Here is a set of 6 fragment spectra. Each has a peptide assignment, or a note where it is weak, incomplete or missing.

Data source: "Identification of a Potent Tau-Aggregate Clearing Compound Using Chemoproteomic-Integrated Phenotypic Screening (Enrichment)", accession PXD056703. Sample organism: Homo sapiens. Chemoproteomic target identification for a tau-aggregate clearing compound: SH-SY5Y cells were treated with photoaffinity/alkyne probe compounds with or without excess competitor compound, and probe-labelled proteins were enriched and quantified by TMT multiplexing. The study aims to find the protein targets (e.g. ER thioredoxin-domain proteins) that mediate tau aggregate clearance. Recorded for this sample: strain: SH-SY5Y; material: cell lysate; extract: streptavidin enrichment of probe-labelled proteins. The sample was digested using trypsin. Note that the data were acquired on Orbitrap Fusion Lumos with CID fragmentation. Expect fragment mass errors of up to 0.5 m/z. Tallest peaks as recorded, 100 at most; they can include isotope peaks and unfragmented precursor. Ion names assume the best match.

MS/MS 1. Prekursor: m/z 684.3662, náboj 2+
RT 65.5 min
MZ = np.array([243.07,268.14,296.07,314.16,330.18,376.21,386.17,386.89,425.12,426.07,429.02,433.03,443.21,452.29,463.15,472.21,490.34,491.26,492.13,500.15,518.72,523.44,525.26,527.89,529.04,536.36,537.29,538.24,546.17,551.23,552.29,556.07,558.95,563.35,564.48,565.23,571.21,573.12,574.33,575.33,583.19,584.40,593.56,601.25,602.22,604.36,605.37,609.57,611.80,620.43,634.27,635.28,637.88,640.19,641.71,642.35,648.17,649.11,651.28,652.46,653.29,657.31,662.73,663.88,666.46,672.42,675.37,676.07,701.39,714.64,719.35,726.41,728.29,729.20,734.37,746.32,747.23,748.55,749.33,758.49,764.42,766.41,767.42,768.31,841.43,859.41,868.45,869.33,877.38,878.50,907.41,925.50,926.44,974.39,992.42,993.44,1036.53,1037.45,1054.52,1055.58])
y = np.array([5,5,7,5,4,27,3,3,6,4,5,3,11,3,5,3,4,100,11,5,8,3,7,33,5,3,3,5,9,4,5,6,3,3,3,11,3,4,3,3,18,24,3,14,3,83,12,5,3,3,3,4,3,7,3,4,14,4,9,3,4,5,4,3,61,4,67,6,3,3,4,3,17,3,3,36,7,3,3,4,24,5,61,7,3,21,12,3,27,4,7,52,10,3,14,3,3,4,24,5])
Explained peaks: 376.21 (y1 +K(tmt)); 491.26 (y2 +D); 604.36 (y3 +I); 767.42 (y4 +Y); 868.45 (y5 +T); 925.50 (y6 +G); 1054.52 (y7 +E); 527.89 (y7(2+)); 584.40 (y8(2+) +I); 314.16 (b3 +EAI); 443.21 (b4 +E); 500.15 (b5 +G); 601.25 (b6 +T); 764.42 (b7 +Y); 877.38 (b8 +I); 992.42 (b9 +D); 1036.53 (y7-18); 1037.45 (y7-17); 518.72 (y7-18(2+)); 296.07 (b3-18); 425.12 (b4-18); 583.19 (b6-18); 746.32 (b7-18); 859.41 (b8-18); 974.39 (b9-18); 675.37 (prec-18(2+)); 492.13 (y2 isotope); 602.22 (b6 isotope); 605.37 (y3 isotope); 747.23 (b7-18 isotope); 768.31 (y4 isotope); 869.33 (y5 isotope); 878.50 (b8 isotope); 926.44 (y6 isotope); 993.44 (b9 isotope); 1055.58 (y7 isotope)
Sequence: EAIEGTYIDK(tmt)
Assignment confidence: near certain
Next best: none
Share of listed intensity explained: 69%
Protein: Small ribosomal subunit protein uS17 (RPS11, P62280)
Protein's organism: Homo sapiens
Order taken from the database: E1-A2

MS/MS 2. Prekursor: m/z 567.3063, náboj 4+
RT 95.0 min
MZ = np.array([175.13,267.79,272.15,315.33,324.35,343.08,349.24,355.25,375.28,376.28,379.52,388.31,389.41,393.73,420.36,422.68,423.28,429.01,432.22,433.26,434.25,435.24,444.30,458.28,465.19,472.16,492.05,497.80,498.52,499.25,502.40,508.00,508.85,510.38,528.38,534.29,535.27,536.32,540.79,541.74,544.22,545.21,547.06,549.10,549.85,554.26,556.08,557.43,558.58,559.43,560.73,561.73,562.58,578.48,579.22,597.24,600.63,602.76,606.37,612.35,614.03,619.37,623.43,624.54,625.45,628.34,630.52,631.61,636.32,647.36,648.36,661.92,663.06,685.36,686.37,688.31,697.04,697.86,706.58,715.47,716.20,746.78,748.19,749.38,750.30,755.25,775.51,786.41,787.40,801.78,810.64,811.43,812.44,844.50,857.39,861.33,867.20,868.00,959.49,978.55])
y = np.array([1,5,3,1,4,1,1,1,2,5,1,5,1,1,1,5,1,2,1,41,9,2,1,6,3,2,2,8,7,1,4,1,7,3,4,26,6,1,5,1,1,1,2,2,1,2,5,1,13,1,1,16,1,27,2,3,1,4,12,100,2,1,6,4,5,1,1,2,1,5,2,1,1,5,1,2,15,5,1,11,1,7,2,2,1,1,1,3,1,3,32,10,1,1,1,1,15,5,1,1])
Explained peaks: 376.28 (y1 +K(tmt)); 433.26 (y2 +G); 534.29 (y3 +T); 647.36 (y4 +I); 324.35 (y4(2+)); 388.31 (y5(2+) +Q); 510.38 (b9(2+)); 623.43 (b11(2+) +LL); 697.04 (b12(2+) +F); 810.64 (b14(2+) +VQ); 867.20 (b15(2+) +I); 578.48 (b15(3+)); 612.35 (b16(3+) +T); 685.36 (b6-18); 434.25 (y2 isotope); 535.27 (y3 isotope); 648.36 (y4 isotope); 686.37 (b6-18 isotope)
Sequence: EHLGHESDNLLFVQITGK(tmt)
Assignment confidence: very likely
Next best: none
Share of listed intensity explained: 56%
Protein: Anamorsin (CIAPIN1, Q6FI81)
Protein's organism: Homo sapiens
Order taken from the database: E1-N9

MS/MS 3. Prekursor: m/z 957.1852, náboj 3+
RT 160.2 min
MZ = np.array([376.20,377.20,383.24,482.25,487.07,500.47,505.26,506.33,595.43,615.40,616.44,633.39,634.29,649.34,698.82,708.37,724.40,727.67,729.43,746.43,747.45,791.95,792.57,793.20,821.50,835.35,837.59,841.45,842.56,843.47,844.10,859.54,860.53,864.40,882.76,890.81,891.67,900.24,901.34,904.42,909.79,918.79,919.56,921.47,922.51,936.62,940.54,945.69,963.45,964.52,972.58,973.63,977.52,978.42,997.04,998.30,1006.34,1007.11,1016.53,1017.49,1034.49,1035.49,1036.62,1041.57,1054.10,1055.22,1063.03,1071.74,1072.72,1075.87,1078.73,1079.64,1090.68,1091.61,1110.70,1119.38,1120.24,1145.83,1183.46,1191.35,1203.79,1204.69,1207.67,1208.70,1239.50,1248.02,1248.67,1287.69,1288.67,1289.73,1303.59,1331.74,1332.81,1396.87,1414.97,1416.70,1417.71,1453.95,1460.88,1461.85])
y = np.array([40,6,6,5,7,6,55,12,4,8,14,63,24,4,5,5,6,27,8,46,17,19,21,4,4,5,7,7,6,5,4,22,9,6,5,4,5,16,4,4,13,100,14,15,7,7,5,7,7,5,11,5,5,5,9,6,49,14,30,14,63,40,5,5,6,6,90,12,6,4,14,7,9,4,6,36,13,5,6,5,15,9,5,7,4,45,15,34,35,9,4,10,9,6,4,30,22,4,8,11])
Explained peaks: 376.20 (y1 +K(tmt)); 505.26 (y2 +E); 633.39 (y3 +Q); 746.43 (y4 +L); 859.54 (y5 +L); 972.58 (y6 +L); 1071.74 (y7 +V); 1453.95 (y11); 727.67 (y11(2+)); 791.95 (y12(2+) +E); 918.79 (y15(2+) +PGV); 649.34 (b6); 835.35 (b8 +AD); 963.45 (b9 +Q); 1034.49 (b10 +A); 1287.69 (b13 +PGV); 1416.70 (b14 +E); 900.24 (b18(2+)); 1006.34 (b20(2+) +VL); 1063.03 (b21(2+) +L); 1119.38 (b22(2+) +L); 1248.02 (b24(2+) +QE); 615.40 (y3-18); 616.44 (y3-17); 729.43 (y4-17); 1016.53 (b10-18); 997.04 (b20-18(2+)); 377.20 (y1 isotope); 506.33 (y2 isotope); 634.29 (y3 isotope); 747.45 (y4 isotope); 860.53 (y5 isotope); 964.52 (b9 isotope); 973.63 (y6 isotope); 1035.49 (b10 isotope); 1072.72 (y7 isotope); 1417.71 (b14 isotope)
Sequence: ITFTGEADQAPGVEPGDIVLLLQEK(tmt)
Assignment confidence: near certain
Next best: none
Share of listed intensity explained: 67%
Protein: DnaJ homolog subfamily A member 2 (DNAJA2, O60884)
Protein's organism: Homo sapiens
Order taken from the database: I1-E6, A7-D8, P11-V13, P15-I18

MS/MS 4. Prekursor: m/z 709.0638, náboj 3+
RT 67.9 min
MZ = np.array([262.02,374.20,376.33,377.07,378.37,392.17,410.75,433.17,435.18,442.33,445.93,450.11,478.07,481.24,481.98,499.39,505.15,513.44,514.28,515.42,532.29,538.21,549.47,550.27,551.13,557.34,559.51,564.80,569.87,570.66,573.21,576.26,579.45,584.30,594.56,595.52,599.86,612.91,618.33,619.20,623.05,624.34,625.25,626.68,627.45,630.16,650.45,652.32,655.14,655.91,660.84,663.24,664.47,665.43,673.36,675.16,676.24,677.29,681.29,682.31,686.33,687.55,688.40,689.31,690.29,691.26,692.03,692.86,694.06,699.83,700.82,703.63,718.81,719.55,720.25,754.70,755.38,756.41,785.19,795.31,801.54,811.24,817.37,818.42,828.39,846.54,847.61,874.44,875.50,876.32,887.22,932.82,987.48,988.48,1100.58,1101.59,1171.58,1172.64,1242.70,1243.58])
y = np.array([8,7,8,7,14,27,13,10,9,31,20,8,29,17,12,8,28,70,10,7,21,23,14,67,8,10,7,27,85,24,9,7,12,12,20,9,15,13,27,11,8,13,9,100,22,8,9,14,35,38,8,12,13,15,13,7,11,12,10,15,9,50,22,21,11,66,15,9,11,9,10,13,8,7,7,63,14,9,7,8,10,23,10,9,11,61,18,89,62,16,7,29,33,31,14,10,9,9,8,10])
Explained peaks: 262.02 (y2 +SR); 377.07 (y3 +D); 505.15 (y4 +Q); 689.31 (y6 +AL); 817.37 (y7 +Q); 874.44 (y8 +G); 987.48 (y9 +L); 1100.58 (y10 +L); 1171.58 (y11 +A); 1242.70 (y12 +A); 686.33 (y13(2+) +Q); 828.39 (y15(2+) +M(ox)H); 755.38 (b4); 378.37 (b4(2+)); 442.33 (b5(2+) +Q); 513.44 (b7(2+) +AA); 569.87 (b8(2+) +L); 626.68 (b9(2+) +L); 655.14 (b10(2+) +G); 718.81 (b11(2+) +Q); 811.24 (b13(2+) +AL); 618.33 (y5 or b3); 754.70 (y14(2+) or b12(2+)); 690.29 (y6 isotope); 756.41 (b4 isotope); 875.50 (y8 isotope); 1101.59 (y10 isotope)
Sequence: K(tmt)LM(ox)HQAALLGQALQDSR
Assignment confidence: likely
Next best: (tmt)-KLM(ox)HQAALLGQALQDSR (long shot)
These differ only in where the modification sits.
Protein: Thioredoxin reductase 1, cytoplasmic (TXNRD1, Q16881)
Protein's organism: Homo sapiens

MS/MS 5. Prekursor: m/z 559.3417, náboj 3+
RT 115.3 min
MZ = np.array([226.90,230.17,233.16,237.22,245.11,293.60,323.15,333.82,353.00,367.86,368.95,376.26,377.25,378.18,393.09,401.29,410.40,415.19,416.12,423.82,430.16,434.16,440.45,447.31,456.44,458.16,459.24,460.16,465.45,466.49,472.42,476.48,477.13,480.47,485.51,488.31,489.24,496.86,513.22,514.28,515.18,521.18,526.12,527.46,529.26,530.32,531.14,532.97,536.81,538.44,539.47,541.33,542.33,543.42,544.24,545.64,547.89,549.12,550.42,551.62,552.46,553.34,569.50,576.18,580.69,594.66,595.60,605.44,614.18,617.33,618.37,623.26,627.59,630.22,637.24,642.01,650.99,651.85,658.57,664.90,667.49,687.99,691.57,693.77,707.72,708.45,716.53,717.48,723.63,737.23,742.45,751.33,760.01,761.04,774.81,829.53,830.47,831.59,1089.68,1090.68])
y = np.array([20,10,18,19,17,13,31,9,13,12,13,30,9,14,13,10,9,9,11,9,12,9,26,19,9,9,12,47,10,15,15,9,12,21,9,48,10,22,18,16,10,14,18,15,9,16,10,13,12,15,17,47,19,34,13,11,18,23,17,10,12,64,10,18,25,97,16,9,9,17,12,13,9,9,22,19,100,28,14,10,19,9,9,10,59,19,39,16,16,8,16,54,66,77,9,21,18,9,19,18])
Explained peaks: 488.31 (y4); 617.33 (y5 +E); 716.53 (y6 +V); 496.86 (y8(2+) +YL); 1089.68 (y9 +P); 545.64 (y9(2+)); 480.47 (b6(2+)); 594.66 (b8(2+) +VE); 650.99 (b9(2+) +L); 707.72 (b10(2+) +L); 751.33 (b11(2+) +S); 829.53 (y7 or b5-17); 553.34 (prec-18(3+)); 489.24 (y4 isotope); 717.48 (y6 isotope)
Sequence: (tmt)-LSRPYLVELLSR isolated at M+1
Assignment confidence: near certain
Next best: none
Share of listed intensity explained: 30%
Protein: Capping protein-inhibiting regulator of actin dynamics (CRACD, Q6ZU35)
Protein's organism: Homo sapiens
Order taken from the database: L1-R3, Y5-L6

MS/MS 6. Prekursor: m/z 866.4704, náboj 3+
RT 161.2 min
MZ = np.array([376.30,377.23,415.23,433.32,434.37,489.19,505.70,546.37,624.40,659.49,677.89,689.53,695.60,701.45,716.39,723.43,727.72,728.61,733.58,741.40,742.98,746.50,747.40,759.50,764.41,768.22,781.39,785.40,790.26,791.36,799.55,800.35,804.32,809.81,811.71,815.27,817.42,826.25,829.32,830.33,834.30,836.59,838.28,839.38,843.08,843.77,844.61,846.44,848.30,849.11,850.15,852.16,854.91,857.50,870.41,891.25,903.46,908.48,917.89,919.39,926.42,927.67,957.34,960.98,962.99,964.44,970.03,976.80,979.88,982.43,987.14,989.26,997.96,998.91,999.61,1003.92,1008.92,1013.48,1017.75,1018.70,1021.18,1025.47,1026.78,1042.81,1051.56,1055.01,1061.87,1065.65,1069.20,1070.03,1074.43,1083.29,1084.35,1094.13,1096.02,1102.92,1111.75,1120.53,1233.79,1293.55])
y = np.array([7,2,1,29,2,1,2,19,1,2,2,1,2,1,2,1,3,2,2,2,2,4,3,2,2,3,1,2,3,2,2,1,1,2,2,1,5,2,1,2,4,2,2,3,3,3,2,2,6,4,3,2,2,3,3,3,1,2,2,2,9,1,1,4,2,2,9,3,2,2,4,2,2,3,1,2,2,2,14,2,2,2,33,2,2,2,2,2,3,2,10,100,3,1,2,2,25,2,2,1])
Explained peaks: 376.30 (y1 +K(tmt)); 433.32 (y2 +G); 546.37 (y3 +L); 659.49 (y4 +L); 746.50 (y5 +S); 1120.53 (b11); 926.42 (b18(2+)); 970.03 (b19(2+) +S); 1026.78 (b20(2+) +L); 1083.29 (b21(2+) +L); 1111.75 (b22(2+) +G); 1017.75 (y8 or b20-18(2+)); 1074.43 (b21-18(2+) or b21-17(2+)); 377.23 (y1 isotope); 434.37 (y2 isotope)
Sequence: HLVM(ox)GDIPAAVNAFQEAASLLGK(tmt)
Assignment confidence: near certain
Next best: none
Share of listed intensity explained: 59%
Protein: Nuclear autoantigenic sperm protein (NASP, P49321)
Protein's organism: Homo sapiens
Order taken from the database: H1-V11, N12-A18